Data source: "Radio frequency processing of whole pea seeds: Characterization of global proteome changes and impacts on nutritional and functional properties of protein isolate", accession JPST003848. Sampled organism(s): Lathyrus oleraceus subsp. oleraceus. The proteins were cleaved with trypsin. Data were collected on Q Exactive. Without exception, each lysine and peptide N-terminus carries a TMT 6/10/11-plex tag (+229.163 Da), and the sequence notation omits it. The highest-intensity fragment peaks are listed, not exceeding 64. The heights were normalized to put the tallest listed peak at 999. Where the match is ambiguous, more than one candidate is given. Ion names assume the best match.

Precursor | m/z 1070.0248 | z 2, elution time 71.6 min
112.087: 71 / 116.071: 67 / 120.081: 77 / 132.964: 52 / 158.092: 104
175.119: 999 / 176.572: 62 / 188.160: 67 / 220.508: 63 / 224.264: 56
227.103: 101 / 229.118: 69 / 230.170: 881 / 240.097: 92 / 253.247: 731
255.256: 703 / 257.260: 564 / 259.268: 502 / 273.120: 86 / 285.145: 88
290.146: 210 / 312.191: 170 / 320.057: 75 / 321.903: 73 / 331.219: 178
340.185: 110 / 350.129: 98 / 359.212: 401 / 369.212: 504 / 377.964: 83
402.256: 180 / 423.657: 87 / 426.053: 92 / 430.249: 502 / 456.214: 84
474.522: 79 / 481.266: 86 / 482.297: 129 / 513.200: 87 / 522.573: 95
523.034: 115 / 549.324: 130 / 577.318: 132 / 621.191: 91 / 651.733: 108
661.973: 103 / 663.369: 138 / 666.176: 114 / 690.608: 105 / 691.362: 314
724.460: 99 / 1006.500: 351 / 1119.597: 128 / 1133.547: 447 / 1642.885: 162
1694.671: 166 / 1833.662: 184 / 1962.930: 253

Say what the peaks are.
y1 +R 175.119 | y2 +D 290.146 | y10 1133.547 | b1 +E 359.212 | b2 +A 430.249 | b3 +F 577.318 | b4 +N 691.362 | b7 +ISD 1006.500 | b8 +L 1119.597 | y1-NH3 158.092 | y2-NH3 273.120 | a1 331.219 | a2 402.256 | a3 549.324 | a4 663.369 | immonium R-NH3 112.087 | immonium F 120.081 | whole tag 230.170

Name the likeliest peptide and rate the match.
EAFNISDLSSALNEEDR
How sure: high